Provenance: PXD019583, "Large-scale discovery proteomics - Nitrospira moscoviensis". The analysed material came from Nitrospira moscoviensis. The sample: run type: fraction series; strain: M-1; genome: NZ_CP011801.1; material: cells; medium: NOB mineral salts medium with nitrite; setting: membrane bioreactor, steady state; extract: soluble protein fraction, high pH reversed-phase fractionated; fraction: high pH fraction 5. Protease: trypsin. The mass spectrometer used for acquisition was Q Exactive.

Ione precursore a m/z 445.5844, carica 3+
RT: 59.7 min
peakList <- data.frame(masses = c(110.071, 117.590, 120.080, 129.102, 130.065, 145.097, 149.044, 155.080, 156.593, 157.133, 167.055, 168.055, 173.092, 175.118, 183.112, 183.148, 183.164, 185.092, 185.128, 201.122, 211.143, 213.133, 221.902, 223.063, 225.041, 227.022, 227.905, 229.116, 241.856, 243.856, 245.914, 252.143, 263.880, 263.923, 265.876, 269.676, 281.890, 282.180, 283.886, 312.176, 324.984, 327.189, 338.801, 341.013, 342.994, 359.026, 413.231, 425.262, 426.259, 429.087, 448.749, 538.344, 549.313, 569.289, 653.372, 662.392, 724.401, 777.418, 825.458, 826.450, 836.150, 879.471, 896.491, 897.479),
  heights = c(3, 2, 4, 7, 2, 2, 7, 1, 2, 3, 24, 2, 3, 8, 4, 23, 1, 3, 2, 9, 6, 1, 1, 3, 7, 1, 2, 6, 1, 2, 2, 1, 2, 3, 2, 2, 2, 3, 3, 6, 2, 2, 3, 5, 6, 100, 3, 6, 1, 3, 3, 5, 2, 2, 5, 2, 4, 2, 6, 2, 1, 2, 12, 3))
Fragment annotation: Imm-H = 110.071, y_2++ = 156.593, y_1 = 175.118, a_2 = 201.122, y_3++ = 213.133, b_2 = 229.116, y_4++ = 269.676, internal PIA = 282.180, y_2 = 312.176, y_5++ = 327.189, y_7++ = 413.231, y_3 = 425.262, y_8++ = 448.749, y_4 = 538.344, internal PIATAD = 569.289, y_5 = 653.372, y_6 = 724.401, y_7 = 825.458, y_8-NH3 = 879.471, y_8 = 896.491
Peptide: IDPIATADLLHR
Conf.: very strong, 99%
PTMs: none | Elemental formula: C59H99N17O18 | Monoisotopic mass: 1333.7354 Da | Cleavages seen: 9 of 11